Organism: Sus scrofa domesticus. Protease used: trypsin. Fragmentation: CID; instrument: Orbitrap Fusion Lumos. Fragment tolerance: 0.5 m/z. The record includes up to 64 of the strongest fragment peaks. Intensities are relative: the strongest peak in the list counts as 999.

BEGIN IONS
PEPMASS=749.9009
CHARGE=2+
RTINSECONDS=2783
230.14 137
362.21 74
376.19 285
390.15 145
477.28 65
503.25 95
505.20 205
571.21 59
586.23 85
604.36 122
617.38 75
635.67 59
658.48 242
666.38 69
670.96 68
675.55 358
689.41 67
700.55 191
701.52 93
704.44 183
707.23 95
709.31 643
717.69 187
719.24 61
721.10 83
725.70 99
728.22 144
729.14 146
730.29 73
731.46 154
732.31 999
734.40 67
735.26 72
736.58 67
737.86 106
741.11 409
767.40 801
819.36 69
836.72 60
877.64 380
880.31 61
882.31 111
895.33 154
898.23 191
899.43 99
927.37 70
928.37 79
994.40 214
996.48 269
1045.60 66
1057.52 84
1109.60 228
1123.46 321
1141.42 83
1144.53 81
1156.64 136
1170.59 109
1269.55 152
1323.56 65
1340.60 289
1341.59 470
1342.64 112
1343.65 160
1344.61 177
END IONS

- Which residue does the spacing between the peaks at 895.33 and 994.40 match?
  A gap of 99.07 fits valine (V), residue mass 99.07.

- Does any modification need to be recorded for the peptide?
  Yes. Modification entry: a TMT 6/10/11-plex tag on the N-terminus, carbamidomethylation on C1 and a TMT 6/10/11-plex tag on K8.

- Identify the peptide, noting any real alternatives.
  #1 (tmt)-C(cam)INDYVEK(tmt), 0.99

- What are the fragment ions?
  b4	732.31
y4	767.40
parent-H2O^2	741.11
b7	1123.46
y1	376.19
y6	996.48
y7	1109.60
b6	994.40
y2	505.20
b5	895.33
b1	390.15
y3	604.36
y5	882.31
b2	503.25
y3-H2O	586.23
b3	617.38
a1	362.21

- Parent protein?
  Alpha-1-antitrypsin (SERPINA1, P50447), residues 183 to 190; the same sequence is also encoded elsewhere (other genes: 1).